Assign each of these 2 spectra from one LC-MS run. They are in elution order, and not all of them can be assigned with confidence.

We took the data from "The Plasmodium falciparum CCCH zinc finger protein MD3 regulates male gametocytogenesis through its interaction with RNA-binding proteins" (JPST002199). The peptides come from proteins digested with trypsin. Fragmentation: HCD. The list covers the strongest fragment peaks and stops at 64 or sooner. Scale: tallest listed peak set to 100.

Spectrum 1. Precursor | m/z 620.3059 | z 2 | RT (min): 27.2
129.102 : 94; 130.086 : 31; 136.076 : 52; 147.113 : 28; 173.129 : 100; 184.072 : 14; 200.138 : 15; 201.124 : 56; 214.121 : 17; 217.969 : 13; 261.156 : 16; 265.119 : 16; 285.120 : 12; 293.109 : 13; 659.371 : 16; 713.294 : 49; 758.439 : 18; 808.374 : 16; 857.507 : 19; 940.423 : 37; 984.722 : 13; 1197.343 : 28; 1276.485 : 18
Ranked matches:
  SIVNIYEC[+57.0215]NK: good
Elemental formula: C53H86N14O18S; Monoisotopic mass: 1238.5965 Da; Intensity explained: 72%; Bond coverage: 5 of 9
Explained peaks: {"147.113": "y1", "261.156": "y2", "713.294": "y5", "940.423": "y7", "201.124": "b2", "129.102": "y1-H2O", "130.086": "y1-NH3", "808.374": "y6-H2O", "173.129": "a2", "214.121": "int. VN", "136.076": "imm(Y)"}

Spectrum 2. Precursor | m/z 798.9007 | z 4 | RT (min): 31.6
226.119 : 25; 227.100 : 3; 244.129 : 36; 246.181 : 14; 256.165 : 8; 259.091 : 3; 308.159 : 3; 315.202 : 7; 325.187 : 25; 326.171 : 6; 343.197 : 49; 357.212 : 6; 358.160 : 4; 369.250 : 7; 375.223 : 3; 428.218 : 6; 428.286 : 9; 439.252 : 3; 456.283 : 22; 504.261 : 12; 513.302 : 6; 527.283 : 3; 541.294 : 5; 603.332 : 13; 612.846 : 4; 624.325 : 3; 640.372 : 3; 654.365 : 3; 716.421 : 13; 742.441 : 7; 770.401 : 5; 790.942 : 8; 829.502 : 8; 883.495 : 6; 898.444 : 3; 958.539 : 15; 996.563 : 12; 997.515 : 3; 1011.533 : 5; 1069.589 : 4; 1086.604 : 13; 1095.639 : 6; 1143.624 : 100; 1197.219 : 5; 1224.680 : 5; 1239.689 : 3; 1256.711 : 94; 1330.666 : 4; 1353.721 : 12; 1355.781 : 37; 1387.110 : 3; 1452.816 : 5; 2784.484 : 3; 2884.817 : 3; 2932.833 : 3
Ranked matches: no reliable match